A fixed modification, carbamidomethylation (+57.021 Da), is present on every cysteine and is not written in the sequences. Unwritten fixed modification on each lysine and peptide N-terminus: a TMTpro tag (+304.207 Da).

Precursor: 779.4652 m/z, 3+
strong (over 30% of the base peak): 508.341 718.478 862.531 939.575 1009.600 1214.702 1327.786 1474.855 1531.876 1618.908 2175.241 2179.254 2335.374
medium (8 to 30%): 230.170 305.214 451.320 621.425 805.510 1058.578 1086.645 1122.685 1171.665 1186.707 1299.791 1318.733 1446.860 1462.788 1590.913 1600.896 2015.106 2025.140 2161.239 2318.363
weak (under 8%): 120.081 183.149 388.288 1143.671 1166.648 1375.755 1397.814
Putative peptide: SKDFQLFGSPLGK (confidence 99%)
Modifications: only the fixed ones
Calculated mass: 2335.3722 Da
Explained intensity: 68%
Observed mass: 2335.374 Da
Residues the ladder does not order: S1-D3
Peaks accounted for:
1214.702 b5+
718.478 y4+
1327.786 b6+
508.341 y2+
939.575 b3+
862.531 y6+
1618.908 b9+
1531.876 b8+
1474.855 b7+
1009.600 y7+
1186.707 a5+
1590.913 a9+
1600.896 b9-H2O+
1299.791 a6+
451.320 y1+
1086.645 b4+
805.510 y5+
621.425 y3+
1446.860 a7+
1122.685 y8+
305.214 tag ion
120.081 imm(F)
1397.814 y10+

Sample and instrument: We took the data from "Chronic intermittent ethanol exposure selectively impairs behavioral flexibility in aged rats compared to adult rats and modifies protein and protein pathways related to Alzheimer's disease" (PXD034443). Biological source: Rattus norvegicus. The sample: material: hippocampus; time: young adult (8 weeks old at start); tmt mix: ethanol gavage and water gavage rats; fraction: 20. Digestion of the proteins employed trypsin. The peptides were measured on Q Exactive HF.